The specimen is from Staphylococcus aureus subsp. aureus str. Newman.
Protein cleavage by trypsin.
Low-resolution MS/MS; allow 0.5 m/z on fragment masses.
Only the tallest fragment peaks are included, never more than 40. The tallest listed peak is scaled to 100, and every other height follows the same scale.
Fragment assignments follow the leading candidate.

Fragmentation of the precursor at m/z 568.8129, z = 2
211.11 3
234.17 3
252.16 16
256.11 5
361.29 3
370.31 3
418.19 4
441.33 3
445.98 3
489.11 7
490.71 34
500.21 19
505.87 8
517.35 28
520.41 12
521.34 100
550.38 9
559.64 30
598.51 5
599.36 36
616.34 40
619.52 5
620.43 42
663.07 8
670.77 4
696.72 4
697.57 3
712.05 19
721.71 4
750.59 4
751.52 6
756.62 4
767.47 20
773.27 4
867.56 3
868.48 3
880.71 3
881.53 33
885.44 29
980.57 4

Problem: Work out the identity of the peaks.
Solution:
| m/z | ion |
|---|---|
| 252.16 | y2 +PK[Label:13C(6)15N(2)] |
| 521.34 | y5 +PGD |
| 620.43 | y6 +V |
| 767.47 | y7 +F |
| 881.53 | y8 +N |
| 441.33 | y8(2+) |
| 980.57 | y9 +V |
| 490.71 | y9(2+) |
| 256.11 | b3 +GVV |
| 370.31 | b4 +N |
| 517.35 | b5 +F |
| 616.34 | b6 +V |
| 885.44 | b9 +PGD |
| 234.17 | y2-18 |
| 500.21 | b5-17 |
| 598.51 | b6-18 |
| 599.36 | b6-17 |
| 867.56 | b9-18 |
| 868.48 | b9-17 |
| 559.64 | parent-18(2+) |

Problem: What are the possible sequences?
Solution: GVVNFVPGDPK[Label:13C(6)15N(2)]
How sure: 0.99

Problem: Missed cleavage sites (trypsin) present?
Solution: Missed sites: 0.

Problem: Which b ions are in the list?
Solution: b3, b4, b5, b6 and b9.